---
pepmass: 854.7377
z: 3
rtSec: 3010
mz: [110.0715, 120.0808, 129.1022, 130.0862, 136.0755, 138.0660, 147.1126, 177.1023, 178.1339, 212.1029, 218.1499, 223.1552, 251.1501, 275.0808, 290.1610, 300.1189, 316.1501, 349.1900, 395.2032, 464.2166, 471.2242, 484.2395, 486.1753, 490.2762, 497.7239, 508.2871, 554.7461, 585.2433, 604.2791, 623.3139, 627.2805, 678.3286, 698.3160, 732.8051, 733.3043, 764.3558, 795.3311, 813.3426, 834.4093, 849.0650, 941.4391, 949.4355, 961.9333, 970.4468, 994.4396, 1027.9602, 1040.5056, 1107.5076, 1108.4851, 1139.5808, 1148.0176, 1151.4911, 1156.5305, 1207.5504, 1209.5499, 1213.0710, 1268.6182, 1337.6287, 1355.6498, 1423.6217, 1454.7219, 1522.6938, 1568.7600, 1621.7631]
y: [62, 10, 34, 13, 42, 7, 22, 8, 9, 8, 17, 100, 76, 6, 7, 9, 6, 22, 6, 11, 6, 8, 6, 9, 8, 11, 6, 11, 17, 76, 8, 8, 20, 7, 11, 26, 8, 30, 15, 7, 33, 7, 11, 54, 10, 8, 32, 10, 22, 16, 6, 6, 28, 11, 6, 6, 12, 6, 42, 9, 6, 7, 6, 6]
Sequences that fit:
#1 HIGSIDPNC[Carbamidomethyl]NVSEVVKDAYDMAK (confidence 99%)
Chemical formula: C108H172N30O38S2
Calculated monoisotopic mass: 2561.1890 Da
Precursor mass error: +0.9 ppm
Intensity explained: 90%
Protein's organism: Homo sapiens
Observed mass: 2561.191 Da
Order not shown by the fragments: G3-S4, P7-N8
Peak identities: a_2 223.1552 | b_2 251.1501 | b_6 623.3139 | H immonium 110.0715 | y_17^2+ 970.4468 | Y immonium 136.0755 | y_12 1355.6498 | y_1-H2O 129.1022 | y_8 941.4391 | y_9 1040.5056 | y_7 813.3426 | y_21^2+ 1156.5305 | y_3 349.1900 | y_1 147.1126 | b_10 1108.4851 | y_6 698.3160 | b_11^2+ 604.2791 | y_2 218.1499 | y_10 1139.5808 | b_8 834.4093 | y_1-NH3 130.0862 | y_11 1268.6182 | y_17-NH3^2+ 961.9333 | b_11 1207.5504 | b_5 508.2871 | y_4 464.2166 | int PNC[Carbamidomethyl]NV 585.2433 | b_9 994.4396 | b_20^2+ 1107.5076 | b_5-H2O 490.2762 | b_13 1423.6217 | int PN 212.1029 | b_9^2+ 497.7239 | y_12^2+ 678.3286 | y_5 627.2805 | y_7-H2O 795.3311 | y_18^2+ 1027.9602 | prec-NH3^3+ 849.0650 | b_3-H2O 290.1610 | b_14 1522.6938 | b_4 395.2032 | int PNC[Carbamidomethyl]N 486.1753 | y_21-NH3^2+ 1148.0176 | y_13 1454.7219 | y_22^2+ 1213.0710 | int NC[Carbamidomethyl] 275.0808 | y_12-H2O 1337.6287 | b_10^2+ 554.7461 | int SID 316.1501 | y_14 1568.7600 | y_8^2+ 471.2242 | b_15 1621.7631

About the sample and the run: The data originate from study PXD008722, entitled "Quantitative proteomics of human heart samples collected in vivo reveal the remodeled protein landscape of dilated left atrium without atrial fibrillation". The sample under study is from Homo sapiens. Experimental condition: material: right atrium biopsy; clinical group: mitral valve regurgitation; fraction: 6. Peptides were generated by digestion with trypsin. Peptides were fragmented with HCD and the spectra were recorded on Q Exactive.